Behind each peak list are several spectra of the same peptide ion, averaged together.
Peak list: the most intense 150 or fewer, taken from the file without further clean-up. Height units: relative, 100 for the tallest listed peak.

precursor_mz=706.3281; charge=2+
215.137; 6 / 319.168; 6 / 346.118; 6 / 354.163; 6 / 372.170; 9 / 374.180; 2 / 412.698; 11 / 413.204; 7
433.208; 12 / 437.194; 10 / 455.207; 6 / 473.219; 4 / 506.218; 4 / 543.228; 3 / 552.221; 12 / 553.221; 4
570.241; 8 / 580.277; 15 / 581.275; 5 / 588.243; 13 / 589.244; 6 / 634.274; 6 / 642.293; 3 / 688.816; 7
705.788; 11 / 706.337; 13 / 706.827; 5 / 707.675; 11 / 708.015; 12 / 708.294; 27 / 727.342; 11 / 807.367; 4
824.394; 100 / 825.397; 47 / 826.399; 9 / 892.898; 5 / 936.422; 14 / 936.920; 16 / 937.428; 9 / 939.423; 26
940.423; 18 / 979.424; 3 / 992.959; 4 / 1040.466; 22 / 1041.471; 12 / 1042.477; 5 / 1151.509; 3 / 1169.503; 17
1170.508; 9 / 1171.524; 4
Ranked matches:
1. ELETDPFFNSGR - 99%
Calculated mass: 1410.6416 Da | Cleavages seen: 8 of 11 | Order not fixed by the main ion series: E1-L2, S10-R12
Ion assignments:
- 824.394: y7
- 825.397: y7 isotope
- 939.423: y8
- 1040.466: y9
- 940.423: y8 isotope
- 1169.503: y10
- 580.277: y5
- 588.243: b5
- 1041.471: y9 isotope
- 433.208: y4
- 727.342: y6
- 412.698: y7 2+
- 1170.508: y10 isotope
- 372.170: b3
- 826.399: y7 2nd isotope
- 570.241: b5-H2O
- 413.204: y7 2+ isotope
- 319.168: y3
- 354.163: b3-H2O
- 215.137: a2
- 455.207: b4-H2O
- 346.118: int ETD
- 589.244: b5 isotope
- 581.275: y5 isotope
- 1042.477: y9 2nd isotope
- 1171.524: y10 2nd isotope
- 473.219: b4
- 807.367: y7-NH3
- 1151.509: y10-H2O
- 979.424: b8

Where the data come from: The sample was obtained from Zea mays. Acquired with CID fragmentation.